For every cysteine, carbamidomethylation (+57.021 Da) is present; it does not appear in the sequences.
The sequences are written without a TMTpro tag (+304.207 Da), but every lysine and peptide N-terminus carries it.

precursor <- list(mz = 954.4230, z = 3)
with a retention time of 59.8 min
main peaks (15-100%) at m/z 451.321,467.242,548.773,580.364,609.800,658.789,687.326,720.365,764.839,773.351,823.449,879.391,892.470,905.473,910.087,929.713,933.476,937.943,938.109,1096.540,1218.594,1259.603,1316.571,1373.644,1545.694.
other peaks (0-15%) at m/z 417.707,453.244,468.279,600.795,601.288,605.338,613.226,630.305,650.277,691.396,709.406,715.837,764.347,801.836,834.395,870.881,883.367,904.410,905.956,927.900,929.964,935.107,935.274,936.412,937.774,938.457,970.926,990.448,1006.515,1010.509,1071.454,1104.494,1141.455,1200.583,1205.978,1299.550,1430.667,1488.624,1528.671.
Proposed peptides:
- YHDNVYYNGDPDNS(+79.97)NEEK: 0.99
Modified residues: phosphorylation on S14; Chemical formula: C108[13C]14H176N27[15N]4O46P; Precursor error: -0.1 ppm; Share of listed intensity explained: 80%; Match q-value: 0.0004; Protein match: Kinase (PF3D7_1316100, Q8IEF3); Species: Plasmodium falciparum; Precursor neutral mass: 2860.247 Da; Order not fixed by the main ion series: P11-D12
Annotation:
451.321	y1
580.364	y2
709.406	y3
823.449	y4
990.448	y5
1104.494	y6
1316.571	y8
658.789	y8++
1488.624	y10
801.836	y11++
883.367	y12++
1071.454	y15++
468.279	b1
605.338	b2
720.365	b3
417.707	b4++
933.476	b5
467.242	b5++
1096.540	b6
548.773	b6++
1259.603	b7
630.305	b7++
1373.644	b8
687.326	b8++
1430.667	b9
715.837	b9++
1545.694	b10
773.351	b10++
879.391	b12++
936.412	b13++
1141.455	b16++
1205.978	b17++
691.396	y3-H2O
892.470	y5-H3PO4
1006.515	y6-H3PO4
1218.594	y8-H3PO4
1299.550	y8-NH3
609.800	y8-H3PO4++
650.277	y8-NH3++
1528.671	b10-NH3
764.347	b10-H2O++
764.839	b10-NH3++
870.881	b12-NH3++
927.900	b13-NH3++
970.926	b14-H3PO4++

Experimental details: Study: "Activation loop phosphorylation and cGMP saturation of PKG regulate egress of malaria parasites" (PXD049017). Sample organism: Plasmodium falciparum 3D7. Sample details: strain: 3D7; material: schizonts; treatment: compound 2 for 2 h then washout for 15 min; extract: phosphopeptides (SMOAC TiO2 and Fe-NTA), high pH reversed-phase fraction; tmt mix: PKG-GFP control, pkg T695A and pkg T695E lines (rapamycin treated), 3 biological x 2 technical replicates; fraction: 4. Protein cleavage by trypsin. Instrument used: Orbitrap Eclipse. Fragmentation used: CID.